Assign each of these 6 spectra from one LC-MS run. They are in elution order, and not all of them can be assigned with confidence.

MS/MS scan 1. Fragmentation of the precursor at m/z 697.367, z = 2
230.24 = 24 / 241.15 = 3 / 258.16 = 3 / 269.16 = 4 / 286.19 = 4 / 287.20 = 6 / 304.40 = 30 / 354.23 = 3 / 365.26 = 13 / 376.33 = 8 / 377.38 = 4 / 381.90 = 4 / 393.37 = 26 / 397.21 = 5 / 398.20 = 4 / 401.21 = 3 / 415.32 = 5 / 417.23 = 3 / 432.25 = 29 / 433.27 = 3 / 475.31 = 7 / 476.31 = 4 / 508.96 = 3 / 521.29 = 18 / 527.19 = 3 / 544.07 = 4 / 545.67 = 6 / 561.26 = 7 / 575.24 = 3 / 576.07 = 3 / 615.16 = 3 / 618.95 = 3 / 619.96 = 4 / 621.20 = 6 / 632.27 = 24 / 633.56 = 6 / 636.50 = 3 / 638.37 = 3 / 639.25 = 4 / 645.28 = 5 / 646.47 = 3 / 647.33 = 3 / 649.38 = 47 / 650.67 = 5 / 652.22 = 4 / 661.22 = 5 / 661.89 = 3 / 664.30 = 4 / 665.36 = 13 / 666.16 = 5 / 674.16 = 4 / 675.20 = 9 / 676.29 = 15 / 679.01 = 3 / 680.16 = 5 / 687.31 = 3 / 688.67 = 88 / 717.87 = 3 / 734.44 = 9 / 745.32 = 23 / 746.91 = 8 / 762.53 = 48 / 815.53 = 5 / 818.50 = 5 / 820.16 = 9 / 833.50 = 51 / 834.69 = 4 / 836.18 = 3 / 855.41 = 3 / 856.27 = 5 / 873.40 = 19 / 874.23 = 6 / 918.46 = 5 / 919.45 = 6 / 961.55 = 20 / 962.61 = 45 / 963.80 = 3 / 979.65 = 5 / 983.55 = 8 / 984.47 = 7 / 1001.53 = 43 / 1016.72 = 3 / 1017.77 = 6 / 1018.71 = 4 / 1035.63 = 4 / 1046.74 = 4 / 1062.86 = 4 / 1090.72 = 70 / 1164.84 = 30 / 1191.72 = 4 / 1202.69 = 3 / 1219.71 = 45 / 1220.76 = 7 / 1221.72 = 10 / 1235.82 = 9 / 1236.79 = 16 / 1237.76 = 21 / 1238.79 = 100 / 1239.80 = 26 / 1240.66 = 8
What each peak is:
- precursor-H2O 2+, 688.67
- b7, 1090.72
- b5, 833.50
- b4, 762.53
- b3, 649.38
- b6, 962.61
- b8, 1219.71
- y8, 1001.53
- y2, 304.40
- y3, 432.25
- b1, 393.37
- y5 or b3-NH3, 632.27
- y6, 745.32
- y7, 873.40
- b2, 521.29
- a1, 365.26
- a4, 734.44
- y8-H2O, 983.55
- b8 isotope, 1220.76
- y4, 561.26
- y7 isotope, 874.23
- y2-NH3, 287.20
- b5-H2O, 815.53
- y3-NH3, 415.32
- b5 isotope, 834.69
- y2-H2O, 286.19
- b6 isotope, 963.80
- b8-NH3, 1202.69
- y7-H2O, 855.41
- y3 isotope, 433.27
First choice: [TMT6plex]-YQQLAQ[Deamidated]QER
Conf.: more likely than not
Other candidates: [TMT6plex]-YQQLAQQ[Deamidated]ER, less likely
From protein: T-complex protein 1 subunit epsilon (PAPYR_797, A0ABQ8UUH6) | Taxon: Paratrimastix pyriformis | Precursor neutral mass: 1392.719 Da

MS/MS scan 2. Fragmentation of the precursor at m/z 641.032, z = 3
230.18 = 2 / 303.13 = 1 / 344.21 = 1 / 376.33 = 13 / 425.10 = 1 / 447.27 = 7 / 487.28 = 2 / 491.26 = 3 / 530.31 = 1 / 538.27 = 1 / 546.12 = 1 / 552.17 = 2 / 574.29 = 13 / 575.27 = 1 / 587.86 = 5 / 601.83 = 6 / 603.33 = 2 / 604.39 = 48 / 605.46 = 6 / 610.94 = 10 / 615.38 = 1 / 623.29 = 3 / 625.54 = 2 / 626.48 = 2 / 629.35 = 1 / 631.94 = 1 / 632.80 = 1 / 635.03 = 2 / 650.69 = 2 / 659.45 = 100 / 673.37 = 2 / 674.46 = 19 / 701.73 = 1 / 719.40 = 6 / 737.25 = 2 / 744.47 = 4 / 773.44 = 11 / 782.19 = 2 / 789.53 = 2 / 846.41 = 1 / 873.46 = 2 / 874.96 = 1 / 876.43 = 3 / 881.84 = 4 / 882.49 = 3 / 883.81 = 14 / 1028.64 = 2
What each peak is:
- b9 2+, 659.45
- y3, 604.39
- y9 2+, 674.46
- b3, 574.29
- y1, 376.33
- b11 2+, 773.44
- b5 2+, 447.27
- b8 2+, 601.83
- y3 isotope, 605.46
- y4, 719.40
- y2, 491.26
- b5-NH3, 876.43
- y11 2+, 789.53
- y7, 1028.64
- precursor-H2O 3+, 635.03
- b3 isotope, 575.27
First choice: [TMT6plex]-NTEYRPIVN[Deamidated]IDK[TMT6plex]
Conf.: almost certain
Intensity explained: 76% | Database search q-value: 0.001 | From protein: Large ribosomal subunit protein uL15 (PAPYR_1399, A0ABQ8UV06) | Taxon: Paratrimastix pyriformis | Precursor neutral mass: 1920.074 Da

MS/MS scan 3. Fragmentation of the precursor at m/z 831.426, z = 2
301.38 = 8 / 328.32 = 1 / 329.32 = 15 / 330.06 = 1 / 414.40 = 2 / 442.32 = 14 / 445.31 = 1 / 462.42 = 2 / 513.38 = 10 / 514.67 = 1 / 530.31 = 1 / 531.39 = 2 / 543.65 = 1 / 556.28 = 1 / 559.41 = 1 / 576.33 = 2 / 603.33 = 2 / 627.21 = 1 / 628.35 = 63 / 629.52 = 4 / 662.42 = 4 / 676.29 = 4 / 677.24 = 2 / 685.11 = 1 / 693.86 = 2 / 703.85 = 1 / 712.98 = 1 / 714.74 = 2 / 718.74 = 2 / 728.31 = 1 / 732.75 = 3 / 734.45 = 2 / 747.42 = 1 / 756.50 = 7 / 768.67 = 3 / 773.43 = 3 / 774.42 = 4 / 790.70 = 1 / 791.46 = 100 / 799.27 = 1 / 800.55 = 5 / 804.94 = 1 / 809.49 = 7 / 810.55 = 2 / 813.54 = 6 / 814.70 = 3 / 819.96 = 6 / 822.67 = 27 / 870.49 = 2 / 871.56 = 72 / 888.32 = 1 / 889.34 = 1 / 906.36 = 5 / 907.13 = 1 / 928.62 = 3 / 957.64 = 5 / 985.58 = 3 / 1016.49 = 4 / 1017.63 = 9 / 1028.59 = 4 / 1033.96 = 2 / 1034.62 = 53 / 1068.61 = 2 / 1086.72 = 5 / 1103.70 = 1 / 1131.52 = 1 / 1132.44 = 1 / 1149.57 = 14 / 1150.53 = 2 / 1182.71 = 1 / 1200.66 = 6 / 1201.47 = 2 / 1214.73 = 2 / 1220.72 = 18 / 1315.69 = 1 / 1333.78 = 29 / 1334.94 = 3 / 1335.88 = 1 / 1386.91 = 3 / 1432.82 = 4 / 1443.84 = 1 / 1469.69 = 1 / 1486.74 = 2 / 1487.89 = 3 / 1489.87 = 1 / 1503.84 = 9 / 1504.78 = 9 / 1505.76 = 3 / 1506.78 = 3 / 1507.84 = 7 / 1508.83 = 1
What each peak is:
- y7, 791.46
- b6, 871.56
- b4, 628.35
- y9, 1034.62
- y12, 1333.78
- precursor-H2O 2+, 822.67
- y11, 1220.72
- b1, 329.32
- b2, 442.32
- y10, 1149.57
- b3, 513.38
- y9-NH3, 1017.63
- a1, 301.38
- b5, 756.50
- b10, 1200.66
- b9, 1086.72
- a8, 957.64
- y8, 906.36
- y9-H2O, 1016.49
- y7-NH3, 774.42
- b4 isotope, 629.52
- y7-H2O, 773.43
- b11, 1386.91
- b12, 1487.89
- y12 isotope, 1334.94
- b7, 928.62
- b8, 985.58
- y6, 734.45
- y10 isotope, 1150.53
- a2, 414.40
- b10 isotope, 1201.47
First choice: [TMT6plex]-VLADQN[Deamidated]GGTNWTR
Conf.: almost certain
Intensity explained: 78% | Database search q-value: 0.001 | From protein: 4-alpha-glucanotransferase (PAPYR_1866, A0ABQ8UTR8) | Taxon: Paratrimastix pyriformis | Precursor neutral mass: 1660.837 Da

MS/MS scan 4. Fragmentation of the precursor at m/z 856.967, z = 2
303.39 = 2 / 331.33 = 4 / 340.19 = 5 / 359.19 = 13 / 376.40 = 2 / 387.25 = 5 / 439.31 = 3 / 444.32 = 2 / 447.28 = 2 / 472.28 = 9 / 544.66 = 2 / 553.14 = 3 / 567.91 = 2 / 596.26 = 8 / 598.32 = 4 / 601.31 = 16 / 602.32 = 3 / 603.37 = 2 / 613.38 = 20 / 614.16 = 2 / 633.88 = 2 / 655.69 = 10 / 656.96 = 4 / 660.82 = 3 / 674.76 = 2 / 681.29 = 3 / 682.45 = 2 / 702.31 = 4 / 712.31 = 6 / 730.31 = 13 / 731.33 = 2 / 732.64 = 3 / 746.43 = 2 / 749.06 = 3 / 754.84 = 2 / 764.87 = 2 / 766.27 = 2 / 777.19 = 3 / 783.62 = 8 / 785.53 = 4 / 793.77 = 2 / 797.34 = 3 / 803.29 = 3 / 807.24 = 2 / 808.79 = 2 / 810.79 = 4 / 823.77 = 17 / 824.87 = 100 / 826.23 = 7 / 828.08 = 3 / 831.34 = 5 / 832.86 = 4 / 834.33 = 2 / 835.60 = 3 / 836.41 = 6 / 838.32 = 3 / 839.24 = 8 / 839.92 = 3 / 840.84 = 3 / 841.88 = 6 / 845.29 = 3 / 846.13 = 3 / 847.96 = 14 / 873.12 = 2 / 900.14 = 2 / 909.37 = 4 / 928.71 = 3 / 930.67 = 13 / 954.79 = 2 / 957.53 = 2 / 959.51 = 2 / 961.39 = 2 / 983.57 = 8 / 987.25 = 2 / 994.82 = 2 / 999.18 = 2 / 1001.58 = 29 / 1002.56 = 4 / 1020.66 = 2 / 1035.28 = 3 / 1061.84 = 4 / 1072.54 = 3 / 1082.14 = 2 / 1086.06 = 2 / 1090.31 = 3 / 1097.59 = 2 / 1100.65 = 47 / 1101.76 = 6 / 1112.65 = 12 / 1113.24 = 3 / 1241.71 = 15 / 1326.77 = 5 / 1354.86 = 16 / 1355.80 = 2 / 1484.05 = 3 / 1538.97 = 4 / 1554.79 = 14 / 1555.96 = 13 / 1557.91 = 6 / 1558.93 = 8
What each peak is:
- b8, 1100.65
- b7, 1001.58
- y5, 613.38
- y12, 1354.86
- b3, 601.31
- y11, 1241.71
- precursor-H2O 2+, 847.96
- b4, 730.31
- b6, 930.67
- b1, 359.19
- y10, 1112.65
- b2, 472.28
- y9, 983.57
- y5-NH3, 596.26
- y7, 783.62
- b8 isotope, 1101.76
- b10, 1326.77
- y3, 387.25
- a1, 331.33
- b12, 1538.97
- b7 isotope, 1002.56
- b3 isotope, 602.32
- y12 isotope, 1355.80
- a2, 444.32
- b4 isotope, 731.33
First choice: [TMT6plex]-ELQ[Deamidated]EEAAVPELVR
Conf.: almost certain
Intensity explained: 43% | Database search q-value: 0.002 | From protein: 4-alpha-glucanotransferase (PAPYR_1866, A0ABQ8UTR8) | Taxon: Paratrimastix pyriformis | Precursor neutral mass: 1711.919 Da

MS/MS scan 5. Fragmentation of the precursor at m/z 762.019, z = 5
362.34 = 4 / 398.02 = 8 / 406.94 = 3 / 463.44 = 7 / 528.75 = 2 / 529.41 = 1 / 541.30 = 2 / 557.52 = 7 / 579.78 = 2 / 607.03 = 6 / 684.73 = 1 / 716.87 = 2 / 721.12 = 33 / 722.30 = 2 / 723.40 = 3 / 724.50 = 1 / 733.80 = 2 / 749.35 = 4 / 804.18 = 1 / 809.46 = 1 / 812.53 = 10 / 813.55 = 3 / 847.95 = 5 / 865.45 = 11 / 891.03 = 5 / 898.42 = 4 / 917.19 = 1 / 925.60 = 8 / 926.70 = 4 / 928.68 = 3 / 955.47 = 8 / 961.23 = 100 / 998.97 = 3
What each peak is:
- y20 3+, 961.23
- b6, 812.53
- b6-H2O 2+, 398.02
- b7, 925.60
- y6 2+, 557.52
- y7 2+, 607.03
- y18 3+, 891.03
- y17 3+, 847.95
- b7 isotope, 926.70
- y19 3+, 928.68
- b5-H2O, 723.40
- b3, 541.30
- y14 3+, 733.80
- b5-H2O isotope, 724.50
First choice: [TMT6plex]-LPTISALPLEDNLM[Oxidation]EWHC[Carbamidomethyl]NLVGPEK[TMT6plex]PK[TMT6plex] selected as M+1
Conf.: highly likely
Intensity explained: 64% | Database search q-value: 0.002 | From protein: Ubiquitinconjugating enzyme subfamily protein (PAPYR_6789, A0ABQ8UK41) | Taxon: Paratrimastix pyriformis | Precursor neutral mass: 3805.059 Da (M+1 peak)

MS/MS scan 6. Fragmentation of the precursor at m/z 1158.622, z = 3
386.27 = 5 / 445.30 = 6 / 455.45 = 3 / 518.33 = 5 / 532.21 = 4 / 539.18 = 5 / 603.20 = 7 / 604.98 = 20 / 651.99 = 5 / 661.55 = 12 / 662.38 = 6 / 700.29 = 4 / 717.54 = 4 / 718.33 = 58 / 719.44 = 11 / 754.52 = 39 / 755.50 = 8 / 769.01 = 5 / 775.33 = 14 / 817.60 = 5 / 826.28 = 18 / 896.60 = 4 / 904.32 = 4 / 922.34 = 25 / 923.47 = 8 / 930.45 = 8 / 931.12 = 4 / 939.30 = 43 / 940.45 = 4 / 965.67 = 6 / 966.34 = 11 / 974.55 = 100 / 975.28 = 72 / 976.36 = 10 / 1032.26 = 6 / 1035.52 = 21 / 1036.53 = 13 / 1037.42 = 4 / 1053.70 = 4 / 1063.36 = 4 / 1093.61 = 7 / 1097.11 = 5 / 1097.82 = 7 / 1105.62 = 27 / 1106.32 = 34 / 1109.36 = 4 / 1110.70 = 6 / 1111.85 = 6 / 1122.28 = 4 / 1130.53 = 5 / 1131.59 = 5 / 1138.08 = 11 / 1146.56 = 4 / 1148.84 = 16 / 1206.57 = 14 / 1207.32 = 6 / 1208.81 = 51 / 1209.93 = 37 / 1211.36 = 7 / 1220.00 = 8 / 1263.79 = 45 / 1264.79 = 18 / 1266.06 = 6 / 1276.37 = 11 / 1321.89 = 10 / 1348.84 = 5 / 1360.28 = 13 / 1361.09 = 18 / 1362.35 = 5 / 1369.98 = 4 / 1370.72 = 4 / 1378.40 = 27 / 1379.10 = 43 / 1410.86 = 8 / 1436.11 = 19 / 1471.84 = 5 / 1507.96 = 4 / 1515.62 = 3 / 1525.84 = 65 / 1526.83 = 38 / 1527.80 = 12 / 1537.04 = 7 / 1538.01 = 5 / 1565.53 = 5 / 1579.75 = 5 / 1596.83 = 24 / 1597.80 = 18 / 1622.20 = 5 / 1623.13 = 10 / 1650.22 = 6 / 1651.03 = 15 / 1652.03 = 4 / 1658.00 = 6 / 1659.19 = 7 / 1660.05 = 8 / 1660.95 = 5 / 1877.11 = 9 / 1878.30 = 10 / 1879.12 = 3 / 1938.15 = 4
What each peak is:
- y16 2+, 974.55
- b12, 1525.84
- b5, 718.33
- y9, 1208.81
- b10, 1263.79
- y15 2+, 939.30
- y7, 754.52
- b12 isotope, 1526.83
- y9 isotope, 1209.93
- y23 2+, 1378.40
- y18 2+, 1105.62
- b7, 922.34
- b13, 1596.83
- b8, 1035.52
- y9 2+, 604.98
- y24 2+ or y11, 1436.11
- y13 2+, 826.28
- b10 isotope, 1264.79
- b13 isotope, 1597.80
- b9, 1148.84
- y13, 1651.03
- b6, 775.33
- b8 isotope, 1036.53
- b21 2+, 1360.28
- y10 2+, 661.55
- b5 isotope, 719.44
- y21 2+, 1276.37
- y10, 1321.89
- y15 isotope, 1878.30
- y15, 1877.11
- b7 isotope, 923.47
- y20 2+, 1220.00
- b11, 1410.86
- y7 isotope, 755.50
- y12, 1537.04
- b4, 603.20
- y8, 1111.85
- b2, 445.30
- y17 2+, 1032.26
- b27 2+, 1650.22
- b9-NH3, 1131.59
- b13-NH3, 1579.75
- y12 isotope, 1538.01
- y12 2+, 769.01
- b3, 532.21
- y13 isotope, 1652.03
First choice: [TMT6plex]-SQSADGFLIDFDAPENTNLPK[TMT6plex]PQAILGR selected as M+1
Conf.: almost certain
Intensity explained: 67% | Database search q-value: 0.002 | From protein: Uncharacterized protein (PAPYR_7483, A0ABQ8UD57) | Taxon: Paratrimastix pyriformis | Precursor neutral mass: 3472.844 Da (M+1 peak)

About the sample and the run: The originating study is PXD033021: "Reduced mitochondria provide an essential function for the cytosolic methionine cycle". Species: Paratrimastix pyriformis. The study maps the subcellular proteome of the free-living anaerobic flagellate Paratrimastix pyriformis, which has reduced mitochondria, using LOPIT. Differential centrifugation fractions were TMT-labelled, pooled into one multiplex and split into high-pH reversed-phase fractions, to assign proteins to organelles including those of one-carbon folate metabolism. Experimental condition: material: cells; tmt channels: differential centrifugation subcellular fractions (LOPIT). Digest: trypsin. MS/MS on Orbitrap Fusion, fragmentation by CID. Expect fragment mass errors of up to 0.5 m/z.